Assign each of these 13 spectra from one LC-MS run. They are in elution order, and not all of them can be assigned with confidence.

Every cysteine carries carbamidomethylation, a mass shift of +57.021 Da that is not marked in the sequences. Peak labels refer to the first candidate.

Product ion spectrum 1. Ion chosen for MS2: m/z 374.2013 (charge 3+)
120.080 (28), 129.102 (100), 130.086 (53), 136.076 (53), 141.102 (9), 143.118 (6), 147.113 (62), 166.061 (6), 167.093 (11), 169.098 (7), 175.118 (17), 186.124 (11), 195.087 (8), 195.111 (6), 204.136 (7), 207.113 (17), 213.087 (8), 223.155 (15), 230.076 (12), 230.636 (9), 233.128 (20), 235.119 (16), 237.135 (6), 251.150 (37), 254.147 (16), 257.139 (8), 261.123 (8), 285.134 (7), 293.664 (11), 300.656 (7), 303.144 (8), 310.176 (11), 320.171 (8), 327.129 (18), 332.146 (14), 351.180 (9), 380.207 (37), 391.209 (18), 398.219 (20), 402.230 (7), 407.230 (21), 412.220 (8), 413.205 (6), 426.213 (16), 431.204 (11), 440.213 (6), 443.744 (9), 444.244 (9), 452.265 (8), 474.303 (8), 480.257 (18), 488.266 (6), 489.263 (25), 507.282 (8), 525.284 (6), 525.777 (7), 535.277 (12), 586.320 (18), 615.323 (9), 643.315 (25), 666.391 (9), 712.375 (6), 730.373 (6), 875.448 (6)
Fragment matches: no assignments
Leading candidate: no confident match

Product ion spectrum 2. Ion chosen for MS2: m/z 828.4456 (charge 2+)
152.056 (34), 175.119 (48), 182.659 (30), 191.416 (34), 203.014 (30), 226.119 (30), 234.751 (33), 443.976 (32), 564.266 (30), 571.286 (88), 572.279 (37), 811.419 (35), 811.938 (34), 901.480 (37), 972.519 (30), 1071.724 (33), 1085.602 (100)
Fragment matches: 175.119 y1, 571.286 b5, 901.480 y10, 972.519 y11, 1085.602 y12
Leading candidate: LRGEDLASGQAALAAGR
Conf.: 0.90

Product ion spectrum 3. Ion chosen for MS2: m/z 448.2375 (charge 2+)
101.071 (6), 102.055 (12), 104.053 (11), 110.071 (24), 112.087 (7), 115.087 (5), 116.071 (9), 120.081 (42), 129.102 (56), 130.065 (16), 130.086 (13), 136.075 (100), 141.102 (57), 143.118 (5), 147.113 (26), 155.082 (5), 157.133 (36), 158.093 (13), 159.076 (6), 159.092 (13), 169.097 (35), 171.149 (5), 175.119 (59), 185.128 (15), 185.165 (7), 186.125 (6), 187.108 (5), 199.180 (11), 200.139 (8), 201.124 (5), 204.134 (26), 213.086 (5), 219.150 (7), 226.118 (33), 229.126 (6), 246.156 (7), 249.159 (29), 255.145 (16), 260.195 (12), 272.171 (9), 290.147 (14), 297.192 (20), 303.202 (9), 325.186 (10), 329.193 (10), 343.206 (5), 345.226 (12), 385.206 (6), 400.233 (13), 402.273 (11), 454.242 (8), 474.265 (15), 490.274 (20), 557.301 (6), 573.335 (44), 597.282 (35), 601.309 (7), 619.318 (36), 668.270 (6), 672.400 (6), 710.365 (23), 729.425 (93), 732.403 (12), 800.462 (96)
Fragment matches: 102.055 immonium E, 112.087 immonium R-17, 120.081 immonium F, 136.075 immonium Y, 158.093 y1-17, 175.119 y1, 249.159 a2, 255.145 y2-17, 272.171 y2, 343.206 y3, 490.274 y4, 601.309 y5-18, 619.318 y5, 732.403 y6
Leading candidate: YLEFAPR
Conf.: 0.98

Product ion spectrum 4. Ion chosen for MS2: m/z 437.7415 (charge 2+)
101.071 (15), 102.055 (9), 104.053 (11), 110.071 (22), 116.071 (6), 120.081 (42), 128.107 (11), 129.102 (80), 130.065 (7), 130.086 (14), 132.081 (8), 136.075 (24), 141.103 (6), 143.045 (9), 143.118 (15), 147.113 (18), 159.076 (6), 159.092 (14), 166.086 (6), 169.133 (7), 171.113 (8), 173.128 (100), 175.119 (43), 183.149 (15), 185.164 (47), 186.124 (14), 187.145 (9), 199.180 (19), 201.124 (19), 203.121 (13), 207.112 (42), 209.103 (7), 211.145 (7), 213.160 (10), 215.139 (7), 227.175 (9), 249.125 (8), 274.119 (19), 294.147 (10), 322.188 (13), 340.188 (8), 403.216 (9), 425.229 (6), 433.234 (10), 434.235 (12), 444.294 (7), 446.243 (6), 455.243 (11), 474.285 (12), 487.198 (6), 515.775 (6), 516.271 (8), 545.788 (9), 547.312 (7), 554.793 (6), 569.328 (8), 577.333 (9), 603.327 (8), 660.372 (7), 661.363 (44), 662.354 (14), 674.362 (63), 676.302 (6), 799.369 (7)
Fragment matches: 102.055 immonium E, 159.092 immonium W, 173.128 a2, 175.119 y1, 201.124 b2, 474.285 y3, 603.327 y4, 674.362 y5
Leading candidate: TVAEWLR
Conf.: 0.65

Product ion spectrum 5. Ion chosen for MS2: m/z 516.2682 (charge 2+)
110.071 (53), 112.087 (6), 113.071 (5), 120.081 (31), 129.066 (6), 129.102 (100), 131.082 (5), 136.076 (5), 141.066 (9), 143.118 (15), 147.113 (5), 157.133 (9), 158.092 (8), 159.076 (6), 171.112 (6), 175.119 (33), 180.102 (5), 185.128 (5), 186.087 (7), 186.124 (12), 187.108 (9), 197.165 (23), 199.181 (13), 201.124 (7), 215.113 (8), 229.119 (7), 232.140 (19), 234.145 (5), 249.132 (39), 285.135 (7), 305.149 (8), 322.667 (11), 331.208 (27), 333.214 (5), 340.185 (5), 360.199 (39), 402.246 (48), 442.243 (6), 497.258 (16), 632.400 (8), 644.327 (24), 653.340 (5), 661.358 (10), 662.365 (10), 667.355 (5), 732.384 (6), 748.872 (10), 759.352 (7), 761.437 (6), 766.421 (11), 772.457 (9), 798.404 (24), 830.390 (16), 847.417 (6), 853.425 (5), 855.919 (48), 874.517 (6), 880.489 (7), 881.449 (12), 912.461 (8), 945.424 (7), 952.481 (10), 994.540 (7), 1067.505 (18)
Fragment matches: 112.087 immonium R-17, 158.092 y1-17, 159.076 a2, 175.119 y1, 322.667 y6-17^2, 644.327 y6-17, 661.358 y6, 732.384 y7
Leading candidate: DALAAIACAR
Conf.: 0.40

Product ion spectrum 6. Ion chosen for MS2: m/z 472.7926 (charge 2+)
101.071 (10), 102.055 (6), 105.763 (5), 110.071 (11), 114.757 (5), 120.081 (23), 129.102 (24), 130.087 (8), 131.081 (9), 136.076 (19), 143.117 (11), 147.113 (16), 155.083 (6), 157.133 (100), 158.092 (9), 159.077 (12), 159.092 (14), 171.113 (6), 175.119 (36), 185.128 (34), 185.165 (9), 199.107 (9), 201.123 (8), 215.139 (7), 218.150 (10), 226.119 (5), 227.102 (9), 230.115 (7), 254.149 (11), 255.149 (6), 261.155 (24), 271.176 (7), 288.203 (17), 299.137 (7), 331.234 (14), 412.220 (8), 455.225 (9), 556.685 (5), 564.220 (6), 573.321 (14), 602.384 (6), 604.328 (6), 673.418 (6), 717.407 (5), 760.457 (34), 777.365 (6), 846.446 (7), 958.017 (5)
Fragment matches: 129.102 y1-18, 130.087 y1-17, 147.113 y1, 157.133 a2, 185.128 b2, 201.123 y2-17, 218.150 y2, 230.115 internal SAA, 254.149 b3-18, 331.234 y3, 602.384 y6, 673.418 y7, 760.457 y8
Leading candidate: AISAASILAK
Conf.: 0.95

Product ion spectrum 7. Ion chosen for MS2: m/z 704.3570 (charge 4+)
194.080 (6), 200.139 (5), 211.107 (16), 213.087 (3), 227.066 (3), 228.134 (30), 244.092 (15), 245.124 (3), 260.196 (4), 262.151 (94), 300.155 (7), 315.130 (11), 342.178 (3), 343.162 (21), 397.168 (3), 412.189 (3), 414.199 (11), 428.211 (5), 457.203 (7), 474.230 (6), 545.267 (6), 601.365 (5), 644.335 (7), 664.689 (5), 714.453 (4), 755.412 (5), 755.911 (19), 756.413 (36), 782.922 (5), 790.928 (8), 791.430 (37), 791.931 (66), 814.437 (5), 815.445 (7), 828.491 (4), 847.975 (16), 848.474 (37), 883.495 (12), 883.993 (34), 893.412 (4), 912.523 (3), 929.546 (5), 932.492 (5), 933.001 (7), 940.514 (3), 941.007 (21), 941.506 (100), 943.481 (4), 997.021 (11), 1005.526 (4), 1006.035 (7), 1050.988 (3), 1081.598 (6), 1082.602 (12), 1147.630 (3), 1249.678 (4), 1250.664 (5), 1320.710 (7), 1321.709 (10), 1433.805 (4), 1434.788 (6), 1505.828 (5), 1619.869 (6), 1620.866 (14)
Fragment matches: no assignments
Leading candidate: no confident match
Several fragments fit a peptide of similar m/z: VQDALATGNRPAVGIVAPDSR (3+, m/z 703.05): 228.134 b2, 262.151 y2, 343.162 b3, 414.199 b4, 474.230 y4, 545.267 y5, 644.335 y6, 814.437 y8, 1081.598 y11

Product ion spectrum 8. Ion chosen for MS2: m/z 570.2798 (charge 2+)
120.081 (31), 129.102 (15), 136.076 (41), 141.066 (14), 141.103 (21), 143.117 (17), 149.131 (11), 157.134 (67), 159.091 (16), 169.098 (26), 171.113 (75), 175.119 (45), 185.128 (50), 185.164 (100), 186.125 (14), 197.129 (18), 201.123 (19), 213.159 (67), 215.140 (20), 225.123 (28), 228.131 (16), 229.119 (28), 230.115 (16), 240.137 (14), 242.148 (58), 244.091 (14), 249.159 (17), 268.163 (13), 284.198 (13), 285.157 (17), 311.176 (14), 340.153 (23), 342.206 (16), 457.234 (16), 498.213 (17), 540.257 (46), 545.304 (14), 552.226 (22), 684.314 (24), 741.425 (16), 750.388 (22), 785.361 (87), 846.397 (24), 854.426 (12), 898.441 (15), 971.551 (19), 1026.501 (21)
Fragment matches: no assignments
Leading candidate: no peptide assigned

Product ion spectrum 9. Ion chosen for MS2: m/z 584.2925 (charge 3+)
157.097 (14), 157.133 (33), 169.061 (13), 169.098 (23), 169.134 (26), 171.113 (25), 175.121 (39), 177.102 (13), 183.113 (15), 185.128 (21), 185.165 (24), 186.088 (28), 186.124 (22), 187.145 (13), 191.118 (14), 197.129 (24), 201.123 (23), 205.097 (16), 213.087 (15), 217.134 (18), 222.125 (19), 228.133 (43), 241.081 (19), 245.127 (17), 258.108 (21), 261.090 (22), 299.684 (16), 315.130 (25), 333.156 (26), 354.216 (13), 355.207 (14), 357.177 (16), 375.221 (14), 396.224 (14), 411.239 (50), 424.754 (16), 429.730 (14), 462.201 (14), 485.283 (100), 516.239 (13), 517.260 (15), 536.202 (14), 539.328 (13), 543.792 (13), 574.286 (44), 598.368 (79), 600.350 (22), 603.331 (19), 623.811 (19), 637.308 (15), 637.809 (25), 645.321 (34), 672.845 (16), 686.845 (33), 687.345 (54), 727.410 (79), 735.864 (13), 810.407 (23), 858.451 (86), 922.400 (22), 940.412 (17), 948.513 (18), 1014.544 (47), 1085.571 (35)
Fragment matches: no assignments
Leading candidate: unknown

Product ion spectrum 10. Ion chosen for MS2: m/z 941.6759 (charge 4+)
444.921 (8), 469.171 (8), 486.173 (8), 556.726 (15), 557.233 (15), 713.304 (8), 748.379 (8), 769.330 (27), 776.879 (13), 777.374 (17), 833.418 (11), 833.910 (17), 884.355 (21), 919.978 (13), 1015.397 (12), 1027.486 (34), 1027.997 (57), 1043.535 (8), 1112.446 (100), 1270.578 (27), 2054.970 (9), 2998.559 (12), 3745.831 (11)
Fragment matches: 556.726 y10^2, 769.330 y7, 776.879 b15^2, 777.374 b15^2 13C, 833.418 b16^2, 884.355 y8, 1015.397 y9, 1027.486 b20^2, 1112.446 y10
Leading candidate: MRDLLAEGGVAMNHGITATDPDSGEIPMDGSGFMDR
Conf.: 0.60

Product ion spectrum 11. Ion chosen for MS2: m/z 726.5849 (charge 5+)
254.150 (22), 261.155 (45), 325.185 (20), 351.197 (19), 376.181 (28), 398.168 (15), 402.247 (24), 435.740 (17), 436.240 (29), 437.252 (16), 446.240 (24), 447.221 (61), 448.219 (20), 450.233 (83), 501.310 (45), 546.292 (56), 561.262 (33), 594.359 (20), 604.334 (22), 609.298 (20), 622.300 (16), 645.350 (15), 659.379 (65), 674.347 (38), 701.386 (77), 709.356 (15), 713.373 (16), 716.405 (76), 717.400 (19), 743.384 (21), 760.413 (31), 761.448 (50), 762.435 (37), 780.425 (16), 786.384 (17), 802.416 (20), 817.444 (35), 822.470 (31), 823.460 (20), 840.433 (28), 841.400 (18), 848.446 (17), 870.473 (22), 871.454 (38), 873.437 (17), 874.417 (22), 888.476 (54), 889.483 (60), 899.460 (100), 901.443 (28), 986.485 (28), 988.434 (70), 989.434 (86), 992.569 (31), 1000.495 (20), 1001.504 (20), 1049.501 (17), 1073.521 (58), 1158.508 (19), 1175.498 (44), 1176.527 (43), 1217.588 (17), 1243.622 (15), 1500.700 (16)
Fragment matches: 351.197 y6^2, 437.252 b4, 604.334 y5, 701.386 y6, 848.446 y7, 888.476 y16-17^2, 1000.495 b9, 1001.504 b9 13C
Leading candidate: LSHVFAMDVPTYHKPLFITDAAVNIFPTLNEK
Conf.: 0.60
Also possible: MVLPYPAGGPTDLLARVVAVKMGESMGQSVVVDNK (prob. 0.10)
More than one sequence is compatible with the scan.
Looks chimeric with: FPGNETNLDWIQTIVADNK (3+, m/z 725.70): 261.155 y2, 376.181 y3, 447.221 y4, 546.292 y5, 659.379 y6, 988.434 b9

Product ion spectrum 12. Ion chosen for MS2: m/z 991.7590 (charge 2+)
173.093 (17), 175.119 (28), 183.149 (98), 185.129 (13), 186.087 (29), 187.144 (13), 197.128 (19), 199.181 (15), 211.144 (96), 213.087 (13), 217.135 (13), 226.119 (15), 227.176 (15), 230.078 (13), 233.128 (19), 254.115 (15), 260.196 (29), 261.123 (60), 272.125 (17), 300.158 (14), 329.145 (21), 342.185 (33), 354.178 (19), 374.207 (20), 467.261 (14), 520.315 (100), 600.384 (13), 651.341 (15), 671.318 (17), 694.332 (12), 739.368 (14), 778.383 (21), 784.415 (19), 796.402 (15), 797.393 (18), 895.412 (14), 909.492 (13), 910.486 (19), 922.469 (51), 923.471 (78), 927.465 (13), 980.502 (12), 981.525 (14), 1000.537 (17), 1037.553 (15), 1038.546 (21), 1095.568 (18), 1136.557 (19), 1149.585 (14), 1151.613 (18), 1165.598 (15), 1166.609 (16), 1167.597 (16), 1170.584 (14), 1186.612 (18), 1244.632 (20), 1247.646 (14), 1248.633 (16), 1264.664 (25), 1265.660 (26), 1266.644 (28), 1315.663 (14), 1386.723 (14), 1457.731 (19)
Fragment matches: no assignments
Leading candidate: no confident match

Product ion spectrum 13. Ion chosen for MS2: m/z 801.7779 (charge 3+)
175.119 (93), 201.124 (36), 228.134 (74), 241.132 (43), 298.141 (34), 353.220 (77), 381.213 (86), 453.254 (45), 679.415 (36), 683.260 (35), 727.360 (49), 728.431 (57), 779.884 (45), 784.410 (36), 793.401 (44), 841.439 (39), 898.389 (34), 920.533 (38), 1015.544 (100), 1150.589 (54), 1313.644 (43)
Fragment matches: 175.119 y1, 353.220 a4, 381.213 b4, 728.431 y6, 1015.544 y9
Leading candidate: (pyro)-QGLVILDTPGLNAIGTEPELTLR
Conf.: 0.60

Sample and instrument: The sample originates from Cupriavidus metallidurans CH34. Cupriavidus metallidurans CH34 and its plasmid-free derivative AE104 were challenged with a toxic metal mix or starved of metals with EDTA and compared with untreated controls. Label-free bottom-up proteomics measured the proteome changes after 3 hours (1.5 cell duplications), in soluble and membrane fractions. Experimental condition: medium: Tris-buffered mineral salt medium with sodium gluconate. Digest: trypsin. Acquired on Orbitrap Exploris 480 with HCD.